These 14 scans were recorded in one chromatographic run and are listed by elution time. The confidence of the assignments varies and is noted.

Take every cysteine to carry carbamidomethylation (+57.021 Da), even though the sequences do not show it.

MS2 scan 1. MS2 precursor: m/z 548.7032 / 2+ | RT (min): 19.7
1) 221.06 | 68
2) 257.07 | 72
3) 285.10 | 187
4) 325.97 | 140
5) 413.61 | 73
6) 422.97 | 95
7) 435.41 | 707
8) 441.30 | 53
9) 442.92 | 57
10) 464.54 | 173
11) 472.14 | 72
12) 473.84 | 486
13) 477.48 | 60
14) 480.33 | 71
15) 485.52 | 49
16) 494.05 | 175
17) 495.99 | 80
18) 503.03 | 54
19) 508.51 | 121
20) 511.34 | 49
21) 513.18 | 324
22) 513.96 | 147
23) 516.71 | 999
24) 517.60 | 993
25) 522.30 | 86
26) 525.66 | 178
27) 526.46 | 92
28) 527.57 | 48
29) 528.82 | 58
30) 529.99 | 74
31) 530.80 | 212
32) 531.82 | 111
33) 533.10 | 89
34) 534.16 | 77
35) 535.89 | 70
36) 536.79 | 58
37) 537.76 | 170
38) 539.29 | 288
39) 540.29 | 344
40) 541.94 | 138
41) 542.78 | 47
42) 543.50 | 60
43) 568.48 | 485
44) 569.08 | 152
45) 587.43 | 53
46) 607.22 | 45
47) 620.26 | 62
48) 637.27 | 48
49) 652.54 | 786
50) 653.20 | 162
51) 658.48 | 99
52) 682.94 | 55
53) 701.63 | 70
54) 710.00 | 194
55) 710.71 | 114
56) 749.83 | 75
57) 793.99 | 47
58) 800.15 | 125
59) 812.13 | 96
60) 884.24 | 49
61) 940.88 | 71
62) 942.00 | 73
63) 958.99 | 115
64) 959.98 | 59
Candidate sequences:
  HFEM(+15.99)YCGH (confidence 0.75)
  anything else (confidence 0.25)
Precursor neutral mass: 1095.392 Da
Peak labels: 812.13 [y6] | 480.33 [y7²⁺] | 285.10 [b2] | 884.24 [b6] | 257.07 [a2]

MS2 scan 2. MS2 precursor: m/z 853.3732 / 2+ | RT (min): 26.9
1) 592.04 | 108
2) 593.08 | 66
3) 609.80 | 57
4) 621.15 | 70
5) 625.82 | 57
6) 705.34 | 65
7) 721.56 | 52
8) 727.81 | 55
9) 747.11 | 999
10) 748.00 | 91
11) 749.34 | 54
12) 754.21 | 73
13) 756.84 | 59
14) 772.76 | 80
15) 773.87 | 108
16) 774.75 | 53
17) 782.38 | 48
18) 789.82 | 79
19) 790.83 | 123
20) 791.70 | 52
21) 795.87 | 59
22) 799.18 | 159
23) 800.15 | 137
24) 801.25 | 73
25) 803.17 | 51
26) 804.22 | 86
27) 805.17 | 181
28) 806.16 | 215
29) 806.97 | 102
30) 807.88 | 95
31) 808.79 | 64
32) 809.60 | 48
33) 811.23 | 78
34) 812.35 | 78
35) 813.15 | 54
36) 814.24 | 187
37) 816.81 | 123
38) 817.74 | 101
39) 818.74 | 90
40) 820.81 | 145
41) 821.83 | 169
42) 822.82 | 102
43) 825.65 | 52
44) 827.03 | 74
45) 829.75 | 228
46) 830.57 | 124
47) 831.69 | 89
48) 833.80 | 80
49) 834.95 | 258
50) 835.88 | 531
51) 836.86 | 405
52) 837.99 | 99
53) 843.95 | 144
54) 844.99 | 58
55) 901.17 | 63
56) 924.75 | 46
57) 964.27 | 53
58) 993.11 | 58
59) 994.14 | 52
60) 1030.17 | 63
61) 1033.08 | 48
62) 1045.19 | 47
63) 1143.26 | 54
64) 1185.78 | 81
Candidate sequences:
  SYDSDSSSATLTESQK (confidence 0.55)
  anything else (confidence 0.45)
Precursor neutral mass: 1704.732 Da
Peak labels: 592.04 [y5] | 705.34 [y6] | 806.16 [y7] | 964.27 [y9] | 806.97 [y7 13C]

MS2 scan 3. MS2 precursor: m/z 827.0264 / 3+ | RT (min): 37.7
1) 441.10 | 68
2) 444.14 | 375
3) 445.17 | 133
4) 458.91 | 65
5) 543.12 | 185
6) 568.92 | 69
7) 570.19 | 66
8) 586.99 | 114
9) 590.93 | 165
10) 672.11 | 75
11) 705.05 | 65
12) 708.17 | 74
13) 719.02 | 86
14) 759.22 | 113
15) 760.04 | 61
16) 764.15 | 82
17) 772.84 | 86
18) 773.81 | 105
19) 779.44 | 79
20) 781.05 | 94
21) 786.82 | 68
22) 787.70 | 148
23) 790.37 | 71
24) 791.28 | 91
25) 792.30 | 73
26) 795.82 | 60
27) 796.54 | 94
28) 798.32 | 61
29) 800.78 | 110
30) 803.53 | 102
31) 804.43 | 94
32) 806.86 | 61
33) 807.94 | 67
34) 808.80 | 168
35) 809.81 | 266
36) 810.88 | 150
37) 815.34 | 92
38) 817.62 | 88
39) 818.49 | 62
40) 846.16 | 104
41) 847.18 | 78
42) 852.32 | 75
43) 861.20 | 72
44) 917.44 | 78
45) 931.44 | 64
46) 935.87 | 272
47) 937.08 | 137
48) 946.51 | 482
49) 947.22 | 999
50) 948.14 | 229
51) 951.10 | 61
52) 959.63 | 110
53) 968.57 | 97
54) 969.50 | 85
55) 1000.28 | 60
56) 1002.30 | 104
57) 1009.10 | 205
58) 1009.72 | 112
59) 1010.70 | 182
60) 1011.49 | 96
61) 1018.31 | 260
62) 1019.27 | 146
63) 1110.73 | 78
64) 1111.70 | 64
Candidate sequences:
  EEAEQPTEEPAAEEASSEVPAEK + a sodium ion in place of a proton (+21.982 Da) (site open) (confidence 0.90)
Precursor neutral mass: 2478.057 Da
Peak labels: 444.14 [y4] | 543.12 [y5] | 672.11 [y6] | 759.22 [y7] | 846.16 [y8] | 917.44 [y9] | 947.22 [y18²⁺] | 1010.70 [y19²⁺] | 1110.73 [y21²⁺] | 458.91 [b4] | 586.99 [b5] | 817.62 [b15²⁺] | 968.57 [b18²⁺] | 1018.31 [b19²⁺] | 772.84 [b14-H2O²⁺ or y15²⁺] | 445.17 [y4 13C] | 760.04 [y7 13C]

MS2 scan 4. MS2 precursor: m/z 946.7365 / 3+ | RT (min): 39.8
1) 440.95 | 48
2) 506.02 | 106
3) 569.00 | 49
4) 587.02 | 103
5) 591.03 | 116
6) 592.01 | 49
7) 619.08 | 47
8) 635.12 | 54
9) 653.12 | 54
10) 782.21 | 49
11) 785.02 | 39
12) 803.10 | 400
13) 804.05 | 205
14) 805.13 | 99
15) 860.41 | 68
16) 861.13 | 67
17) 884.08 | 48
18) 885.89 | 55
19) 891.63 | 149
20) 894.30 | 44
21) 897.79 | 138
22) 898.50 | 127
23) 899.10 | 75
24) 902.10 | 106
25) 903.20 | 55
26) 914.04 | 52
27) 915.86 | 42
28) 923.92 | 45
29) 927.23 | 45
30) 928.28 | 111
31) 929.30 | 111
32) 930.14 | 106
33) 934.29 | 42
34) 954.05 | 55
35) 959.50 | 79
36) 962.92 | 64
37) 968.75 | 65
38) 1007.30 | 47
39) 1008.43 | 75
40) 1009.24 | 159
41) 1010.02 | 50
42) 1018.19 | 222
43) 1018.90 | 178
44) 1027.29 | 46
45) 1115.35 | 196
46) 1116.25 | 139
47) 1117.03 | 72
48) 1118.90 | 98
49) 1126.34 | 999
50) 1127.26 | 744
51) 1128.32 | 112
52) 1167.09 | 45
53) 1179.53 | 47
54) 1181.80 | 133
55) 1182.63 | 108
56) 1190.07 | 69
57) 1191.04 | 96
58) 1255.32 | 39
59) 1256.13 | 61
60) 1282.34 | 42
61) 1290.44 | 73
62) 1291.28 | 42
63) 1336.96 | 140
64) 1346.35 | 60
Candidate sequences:
  EEAEQPTEEPAAEEASSEVPAEKTEE + a sodium ion in place of a proton (+21.982 Da) (site open) (confidence 0.90)
Precursor neutral mass: 2837.188 Da
Peak labels: 506.02 [y4] | 635.12 [y5] | 803.10 [y7] | 902.10 [y8] | 898.50 [y17²⁺] | 962.92 [y18²⁺] | 1027.29 [y19²⁺] | 1126.34 [y21²⁺] | 1290.44 [y24²⁺] | 587.02 [b5] | 914.04 [b8] | 1282.34 [b12] | 968.75 [b18²⁺] | 440.95 [b4-H2O] | 569.00 [b5-H2O] | 1009.24 [b19-H2O²⁺] | 1336.96 [b25-H2O²⁺] | 1018.19 [b19²⁺ or y19-H2O²⁺] | 1181.80 [y22-NH3²⁺ or y22-H2O²⁺] | 804.05 [y7 13C] | 903.20 [y8 13C]

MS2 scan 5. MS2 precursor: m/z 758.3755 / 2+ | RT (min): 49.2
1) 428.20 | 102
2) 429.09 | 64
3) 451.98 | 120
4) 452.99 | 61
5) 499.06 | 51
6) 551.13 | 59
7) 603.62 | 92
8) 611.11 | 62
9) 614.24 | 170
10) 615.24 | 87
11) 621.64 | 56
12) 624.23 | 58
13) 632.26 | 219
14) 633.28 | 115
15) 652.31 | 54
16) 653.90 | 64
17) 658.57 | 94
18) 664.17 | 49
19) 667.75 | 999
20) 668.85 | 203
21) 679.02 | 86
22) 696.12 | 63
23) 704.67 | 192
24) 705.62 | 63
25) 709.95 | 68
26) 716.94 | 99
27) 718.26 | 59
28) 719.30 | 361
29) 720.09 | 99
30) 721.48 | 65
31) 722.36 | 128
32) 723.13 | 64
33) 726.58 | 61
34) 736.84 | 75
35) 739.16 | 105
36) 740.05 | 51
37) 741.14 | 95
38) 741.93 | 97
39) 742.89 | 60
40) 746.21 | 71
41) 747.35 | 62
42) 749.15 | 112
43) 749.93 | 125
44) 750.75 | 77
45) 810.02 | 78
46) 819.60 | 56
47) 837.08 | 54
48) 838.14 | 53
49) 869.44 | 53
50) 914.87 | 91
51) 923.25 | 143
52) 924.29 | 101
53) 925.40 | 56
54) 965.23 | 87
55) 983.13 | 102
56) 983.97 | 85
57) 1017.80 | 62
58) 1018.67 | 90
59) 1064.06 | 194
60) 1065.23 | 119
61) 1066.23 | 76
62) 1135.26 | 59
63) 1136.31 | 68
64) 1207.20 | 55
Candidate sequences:
  HIEEASGLGAVAAGAY (confidence 0.95)
Precursor neutral mass: 1514.736 Da
Peak labels: 451.98 [y5] | 551.13 [y6] | 679.02 [y8] | 1136.31 [y13] | 837.08 [b8] | 965.23 [b10] | 1135.26 [b12] | 632.26 [b14²⁺] | 667.75 [b15²⁺] | 696.12 [a7] | 749.15 [precursor-H2O²⁺]

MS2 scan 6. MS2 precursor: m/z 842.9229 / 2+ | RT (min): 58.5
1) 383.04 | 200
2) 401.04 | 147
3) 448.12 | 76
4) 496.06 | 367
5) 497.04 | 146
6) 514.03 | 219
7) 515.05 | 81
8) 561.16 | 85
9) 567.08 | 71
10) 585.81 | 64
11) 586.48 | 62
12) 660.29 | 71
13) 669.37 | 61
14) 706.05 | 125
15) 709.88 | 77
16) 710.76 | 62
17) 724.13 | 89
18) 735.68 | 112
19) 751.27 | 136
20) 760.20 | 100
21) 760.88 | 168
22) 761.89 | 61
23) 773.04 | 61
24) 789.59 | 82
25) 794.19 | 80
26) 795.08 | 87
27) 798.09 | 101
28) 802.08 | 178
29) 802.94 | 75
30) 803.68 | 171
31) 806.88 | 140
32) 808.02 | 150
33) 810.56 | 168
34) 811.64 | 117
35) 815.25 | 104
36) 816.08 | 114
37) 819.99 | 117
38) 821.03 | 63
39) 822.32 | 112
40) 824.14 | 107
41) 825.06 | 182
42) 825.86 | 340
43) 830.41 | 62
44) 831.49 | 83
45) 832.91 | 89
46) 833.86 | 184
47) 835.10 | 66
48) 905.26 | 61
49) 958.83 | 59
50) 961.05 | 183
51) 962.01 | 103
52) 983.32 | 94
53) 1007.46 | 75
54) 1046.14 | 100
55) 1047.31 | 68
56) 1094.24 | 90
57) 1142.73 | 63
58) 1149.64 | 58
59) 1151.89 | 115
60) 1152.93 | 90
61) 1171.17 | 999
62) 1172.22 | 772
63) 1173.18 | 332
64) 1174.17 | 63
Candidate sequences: not identified
Precursor neutral mass: 1683.831 Da

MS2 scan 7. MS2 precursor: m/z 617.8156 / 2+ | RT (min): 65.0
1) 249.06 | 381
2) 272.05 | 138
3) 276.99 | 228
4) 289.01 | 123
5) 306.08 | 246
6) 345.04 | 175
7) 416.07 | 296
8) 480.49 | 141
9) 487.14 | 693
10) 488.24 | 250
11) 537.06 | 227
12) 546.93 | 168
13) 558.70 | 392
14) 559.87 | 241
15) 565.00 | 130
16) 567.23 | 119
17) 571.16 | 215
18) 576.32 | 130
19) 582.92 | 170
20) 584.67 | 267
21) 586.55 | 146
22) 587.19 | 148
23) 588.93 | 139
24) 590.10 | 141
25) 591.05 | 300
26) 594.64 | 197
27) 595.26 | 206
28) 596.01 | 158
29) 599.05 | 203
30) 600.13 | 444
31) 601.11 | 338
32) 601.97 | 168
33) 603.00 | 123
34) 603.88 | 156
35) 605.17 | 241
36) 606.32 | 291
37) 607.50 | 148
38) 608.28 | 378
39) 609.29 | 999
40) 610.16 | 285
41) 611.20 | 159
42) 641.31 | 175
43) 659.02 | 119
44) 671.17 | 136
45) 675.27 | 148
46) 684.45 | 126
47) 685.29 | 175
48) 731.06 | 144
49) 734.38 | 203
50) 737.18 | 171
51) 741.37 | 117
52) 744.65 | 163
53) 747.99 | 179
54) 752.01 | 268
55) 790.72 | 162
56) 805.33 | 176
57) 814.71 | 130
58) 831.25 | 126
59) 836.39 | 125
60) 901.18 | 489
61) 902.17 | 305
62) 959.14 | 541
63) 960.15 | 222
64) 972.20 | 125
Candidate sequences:
  WFDEAVAAGLR (confidence 0.35)
  WFDDAIAAGLR (confidence 0.20)
  anything else (confidence 0.45)
The evidence is split between these peptides.
Precursor neutral mass: 1233.617 Da
Peak labels (first sequence): 345.04 [y3] | 416.07 [y4] | 487.14 [y5] | 901.18 [y9] | 306.08 [a2] | 488.24 [y5 13C] | 902.17 [y9 13C]

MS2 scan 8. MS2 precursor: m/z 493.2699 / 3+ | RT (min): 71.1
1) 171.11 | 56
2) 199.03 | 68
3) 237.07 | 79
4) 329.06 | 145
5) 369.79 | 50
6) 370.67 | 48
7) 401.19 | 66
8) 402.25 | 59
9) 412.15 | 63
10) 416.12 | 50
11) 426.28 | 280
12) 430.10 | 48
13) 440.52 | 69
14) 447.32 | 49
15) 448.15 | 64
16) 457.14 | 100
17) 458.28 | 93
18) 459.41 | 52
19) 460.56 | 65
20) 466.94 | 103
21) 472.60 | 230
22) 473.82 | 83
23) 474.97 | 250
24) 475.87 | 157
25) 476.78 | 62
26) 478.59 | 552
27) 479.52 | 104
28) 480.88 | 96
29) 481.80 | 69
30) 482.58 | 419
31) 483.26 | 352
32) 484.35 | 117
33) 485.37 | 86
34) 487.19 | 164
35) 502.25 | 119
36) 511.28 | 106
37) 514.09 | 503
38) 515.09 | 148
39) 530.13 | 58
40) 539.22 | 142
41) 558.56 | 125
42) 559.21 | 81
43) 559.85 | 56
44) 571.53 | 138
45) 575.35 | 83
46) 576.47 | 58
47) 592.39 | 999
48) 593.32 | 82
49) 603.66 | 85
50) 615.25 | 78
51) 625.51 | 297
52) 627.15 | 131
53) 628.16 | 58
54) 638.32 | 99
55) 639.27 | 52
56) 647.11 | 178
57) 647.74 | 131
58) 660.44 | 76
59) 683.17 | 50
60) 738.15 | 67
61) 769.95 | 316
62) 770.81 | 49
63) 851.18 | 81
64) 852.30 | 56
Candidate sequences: unassigned
Precursor neutral mass: 1476.788 Da

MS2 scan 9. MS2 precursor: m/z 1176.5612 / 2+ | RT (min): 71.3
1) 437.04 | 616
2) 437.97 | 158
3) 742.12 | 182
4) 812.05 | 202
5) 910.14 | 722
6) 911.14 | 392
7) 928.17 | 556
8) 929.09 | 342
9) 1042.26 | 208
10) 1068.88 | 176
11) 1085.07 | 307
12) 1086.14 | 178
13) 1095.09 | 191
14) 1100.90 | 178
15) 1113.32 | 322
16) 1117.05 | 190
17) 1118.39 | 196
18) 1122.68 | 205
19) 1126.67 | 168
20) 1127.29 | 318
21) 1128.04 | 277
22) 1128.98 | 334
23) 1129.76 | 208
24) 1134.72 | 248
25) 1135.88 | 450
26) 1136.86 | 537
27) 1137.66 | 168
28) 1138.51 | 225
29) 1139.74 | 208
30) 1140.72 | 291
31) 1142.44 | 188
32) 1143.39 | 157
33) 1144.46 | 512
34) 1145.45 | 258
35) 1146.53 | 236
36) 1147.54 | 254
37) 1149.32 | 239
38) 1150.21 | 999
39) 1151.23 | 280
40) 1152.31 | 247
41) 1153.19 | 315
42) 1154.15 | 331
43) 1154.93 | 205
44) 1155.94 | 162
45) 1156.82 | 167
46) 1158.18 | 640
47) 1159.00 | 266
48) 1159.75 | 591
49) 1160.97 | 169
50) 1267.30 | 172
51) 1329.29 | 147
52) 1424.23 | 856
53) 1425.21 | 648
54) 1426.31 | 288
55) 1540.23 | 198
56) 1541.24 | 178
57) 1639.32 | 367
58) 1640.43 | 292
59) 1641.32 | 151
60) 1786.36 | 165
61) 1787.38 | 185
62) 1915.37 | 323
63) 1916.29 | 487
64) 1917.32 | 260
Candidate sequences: not identified
Precursor neutral mass: 2351.108 Da

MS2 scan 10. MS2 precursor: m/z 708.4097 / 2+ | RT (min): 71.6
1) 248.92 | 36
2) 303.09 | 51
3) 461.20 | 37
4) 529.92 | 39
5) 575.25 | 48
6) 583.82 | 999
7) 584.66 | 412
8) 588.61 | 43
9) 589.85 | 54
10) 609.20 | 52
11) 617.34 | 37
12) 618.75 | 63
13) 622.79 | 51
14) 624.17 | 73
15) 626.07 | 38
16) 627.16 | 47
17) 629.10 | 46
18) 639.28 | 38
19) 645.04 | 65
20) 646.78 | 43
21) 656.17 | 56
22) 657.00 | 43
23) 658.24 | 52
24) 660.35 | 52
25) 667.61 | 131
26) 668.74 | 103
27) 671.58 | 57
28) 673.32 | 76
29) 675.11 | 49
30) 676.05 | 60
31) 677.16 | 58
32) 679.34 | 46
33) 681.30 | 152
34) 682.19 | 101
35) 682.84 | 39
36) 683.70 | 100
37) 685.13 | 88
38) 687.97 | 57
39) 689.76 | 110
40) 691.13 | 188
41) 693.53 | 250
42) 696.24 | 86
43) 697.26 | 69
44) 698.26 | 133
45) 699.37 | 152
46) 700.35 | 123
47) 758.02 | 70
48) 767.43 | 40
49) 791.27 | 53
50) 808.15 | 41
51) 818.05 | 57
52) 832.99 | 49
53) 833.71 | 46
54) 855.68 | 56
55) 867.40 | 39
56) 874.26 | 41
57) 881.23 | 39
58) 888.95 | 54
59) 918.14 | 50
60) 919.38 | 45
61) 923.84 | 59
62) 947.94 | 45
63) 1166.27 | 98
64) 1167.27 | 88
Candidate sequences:
  SLALLQSLEGTVGK (confidence 0.40)
  anything else (confidence 0.60)
Precursor neutral mass: 1414.805 Da
Peak labels: 303.09 [y3] | 461.20 [y5] | 696.24 [b7-NH3] | 699.37 [precursor-H2O²⁺]

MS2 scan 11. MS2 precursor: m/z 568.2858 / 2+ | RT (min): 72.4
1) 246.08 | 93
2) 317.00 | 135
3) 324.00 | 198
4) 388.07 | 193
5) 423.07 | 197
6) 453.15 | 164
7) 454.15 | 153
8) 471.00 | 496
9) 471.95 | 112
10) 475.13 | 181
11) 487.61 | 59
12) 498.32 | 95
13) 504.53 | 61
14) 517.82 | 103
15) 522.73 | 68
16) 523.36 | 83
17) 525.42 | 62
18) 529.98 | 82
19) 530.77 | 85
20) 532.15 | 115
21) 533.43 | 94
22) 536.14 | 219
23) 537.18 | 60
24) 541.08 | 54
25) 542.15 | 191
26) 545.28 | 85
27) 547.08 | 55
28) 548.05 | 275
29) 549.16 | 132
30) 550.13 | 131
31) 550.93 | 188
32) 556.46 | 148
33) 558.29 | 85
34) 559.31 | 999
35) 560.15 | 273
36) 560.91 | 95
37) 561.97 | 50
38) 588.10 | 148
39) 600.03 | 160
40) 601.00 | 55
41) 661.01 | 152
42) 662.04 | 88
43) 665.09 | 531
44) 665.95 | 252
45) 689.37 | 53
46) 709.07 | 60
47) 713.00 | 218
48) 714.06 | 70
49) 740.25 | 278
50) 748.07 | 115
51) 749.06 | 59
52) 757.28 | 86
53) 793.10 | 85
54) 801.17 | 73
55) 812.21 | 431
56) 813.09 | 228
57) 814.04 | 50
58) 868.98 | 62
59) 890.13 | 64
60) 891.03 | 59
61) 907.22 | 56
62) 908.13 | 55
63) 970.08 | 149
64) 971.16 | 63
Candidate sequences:
  GDGLGAEIVGTF (confidence 0.99)
Precursor neutral mass: 1134.557 Da
Peak labels: 324.00 [y3] | 423.07 [y4] | 536.14 [y5] | 665.09 [y6] | 793.10 [y8] | 471.00 [b6] | 600.03 [b7] | 812.21 [b9] | 559.31 [precursor-H2O²⁺] | 471.95 [b6 13C] | 537.18 [y5 13C] | 601.00 [b7 13C] | 665.95 [y6 13C] | 813.09 [b9 13C]

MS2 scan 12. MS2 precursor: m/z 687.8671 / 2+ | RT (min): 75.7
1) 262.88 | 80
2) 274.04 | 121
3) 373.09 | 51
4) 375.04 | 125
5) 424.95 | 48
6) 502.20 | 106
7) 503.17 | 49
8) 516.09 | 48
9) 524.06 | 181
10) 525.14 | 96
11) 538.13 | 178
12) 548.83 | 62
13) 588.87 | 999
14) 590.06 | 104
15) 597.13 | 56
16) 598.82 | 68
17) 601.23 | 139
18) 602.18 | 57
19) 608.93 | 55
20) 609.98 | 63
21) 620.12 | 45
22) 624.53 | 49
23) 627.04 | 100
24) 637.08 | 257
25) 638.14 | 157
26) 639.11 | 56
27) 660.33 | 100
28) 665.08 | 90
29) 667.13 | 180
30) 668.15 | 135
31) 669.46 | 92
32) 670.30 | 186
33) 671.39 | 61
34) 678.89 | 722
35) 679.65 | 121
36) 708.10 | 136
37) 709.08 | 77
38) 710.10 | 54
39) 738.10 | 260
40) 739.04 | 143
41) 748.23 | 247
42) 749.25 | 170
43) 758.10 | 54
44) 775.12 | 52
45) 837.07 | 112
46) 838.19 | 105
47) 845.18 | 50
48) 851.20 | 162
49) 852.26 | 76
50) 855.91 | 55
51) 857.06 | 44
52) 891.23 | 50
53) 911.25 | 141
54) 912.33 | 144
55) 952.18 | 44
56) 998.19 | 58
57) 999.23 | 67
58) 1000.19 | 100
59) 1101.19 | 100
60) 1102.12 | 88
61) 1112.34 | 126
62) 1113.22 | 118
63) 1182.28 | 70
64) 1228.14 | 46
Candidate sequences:
  (+27.99)-VAPEVIAEYTVR (confidence 0.85)
  anything else (confidence 0.15)
Precursor neutral mass: 1373.720 Da
Peak labels: 274.04 [y2] | 375.04 [y3] | 538.13 [y4] | 667.13 [y5] | 738.10 [y6] | 851.20 [y7] | 588.87 [y10²⁺] | 424.95 [b4] | 524.06 [b5] | 637.08 [b6] | 708.10 [b7] | 837.07 [b8] | 1000.19 [b9] | 1101.19 [b10] | 1182.28 [b11-H2O] | 678.89 [precursor-H2O²⁺] | 709.08 [b7 13C] | 739.04 [y6 13C] | 852.26 [y7 13C] | 1102.12 [b10 13C]

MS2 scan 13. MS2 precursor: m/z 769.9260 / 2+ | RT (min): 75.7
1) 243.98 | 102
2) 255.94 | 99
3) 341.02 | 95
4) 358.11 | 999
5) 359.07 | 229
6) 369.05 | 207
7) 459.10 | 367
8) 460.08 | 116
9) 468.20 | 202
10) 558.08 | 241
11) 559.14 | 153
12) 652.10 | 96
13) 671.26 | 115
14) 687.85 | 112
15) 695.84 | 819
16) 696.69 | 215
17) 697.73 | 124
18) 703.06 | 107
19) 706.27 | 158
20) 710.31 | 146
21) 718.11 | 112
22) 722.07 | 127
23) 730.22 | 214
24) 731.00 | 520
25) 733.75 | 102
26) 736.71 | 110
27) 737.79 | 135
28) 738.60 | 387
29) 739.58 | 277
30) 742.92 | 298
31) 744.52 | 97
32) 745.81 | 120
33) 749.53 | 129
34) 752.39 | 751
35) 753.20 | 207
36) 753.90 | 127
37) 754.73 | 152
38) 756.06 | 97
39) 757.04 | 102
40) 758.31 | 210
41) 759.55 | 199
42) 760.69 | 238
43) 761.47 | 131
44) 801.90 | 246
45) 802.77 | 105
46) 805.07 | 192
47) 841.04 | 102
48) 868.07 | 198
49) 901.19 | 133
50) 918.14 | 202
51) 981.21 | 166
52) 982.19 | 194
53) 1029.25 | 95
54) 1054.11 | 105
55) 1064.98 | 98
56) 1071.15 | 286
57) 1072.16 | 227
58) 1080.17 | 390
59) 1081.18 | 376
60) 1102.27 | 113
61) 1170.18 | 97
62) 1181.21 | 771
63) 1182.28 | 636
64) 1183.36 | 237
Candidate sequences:
  (+27.99)-VQIVGDDLLVTNPK (confidence 0.90)
Precursor neutral mass: 1537.837 Da
Peak labels: 243.98 [y2] | 358.11 [y3] | 459.10 [y4] | 558.08 [y5] | 671.26 [y6] | 706.27 [y13²⁺] | 255.94 [b2] | 369.05 [b3] | 468.20 [b4] | 868.07 [b8] | 981.21 [b9] | 1080.17 [b10] | 1181.21 [b11] | 341.02 [a3 or y3-NH3] | 760.69 [precursor-H2O²⁺] | 359.07 [y3 13C] | 460.08 [y4 13C] | 1182.28 [b11 13C]

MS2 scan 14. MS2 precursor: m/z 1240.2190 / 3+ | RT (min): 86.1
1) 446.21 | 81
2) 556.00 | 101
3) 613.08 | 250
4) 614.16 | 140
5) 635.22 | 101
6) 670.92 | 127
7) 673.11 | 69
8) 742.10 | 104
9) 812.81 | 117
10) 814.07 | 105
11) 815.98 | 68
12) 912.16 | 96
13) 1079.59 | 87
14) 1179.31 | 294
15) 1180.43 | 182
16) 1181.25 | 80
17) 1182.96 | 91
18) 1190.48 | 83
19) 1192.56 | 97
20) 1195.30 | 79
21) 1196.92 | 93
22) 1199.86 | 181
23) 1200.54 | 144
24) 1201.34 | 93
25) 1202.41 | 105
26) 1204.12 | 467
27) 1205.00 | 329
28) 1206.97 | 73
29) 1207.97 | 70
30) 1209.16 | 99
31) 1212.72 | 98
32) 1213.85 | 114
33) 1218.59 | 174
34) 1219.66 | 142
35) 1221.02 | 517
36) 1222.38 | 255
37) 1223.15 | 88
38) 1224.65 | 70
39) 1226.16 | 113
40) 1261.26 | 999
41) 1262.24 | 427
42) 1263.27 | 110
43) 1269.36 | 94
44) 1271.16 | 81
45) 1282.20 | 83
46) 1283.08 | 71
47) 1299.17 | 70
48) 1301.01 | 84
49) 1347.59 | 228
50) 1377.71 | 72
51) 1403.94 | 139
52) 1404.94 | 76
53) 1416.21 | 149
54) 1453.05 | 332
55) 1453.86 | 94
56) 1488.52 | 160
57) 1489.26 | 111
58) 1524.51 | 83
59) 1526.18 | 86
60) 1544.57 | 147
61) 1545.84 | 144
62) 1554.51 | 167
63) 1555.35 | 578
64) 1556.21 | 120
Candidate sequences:
  EVDPSTGEAEEDGVEDEYQLEELEIVAADYM(+15.99)VK selected as M+1 (confidence 0.80)
  anything else (confidence 0.20)
Precursor neutral mass: 3717.635 Da (M+1 peak)
Peak labels: 742.10 [y6] | 1544.57 [b15] | 1226.16 [b22²⁺] | 1403.94 [b25²⁺] | 1453.05 [b26²⁺] | 1488.52 [b27²⁺] | 1524.51 [b28²⁺] | 1221.02 [y21-H2O²⁺]

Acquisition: The proteins underwent trypsin digestion. Fragment ions were generated by CID. Fragments were measured at unit resolution, so match them within 0.5 m/z.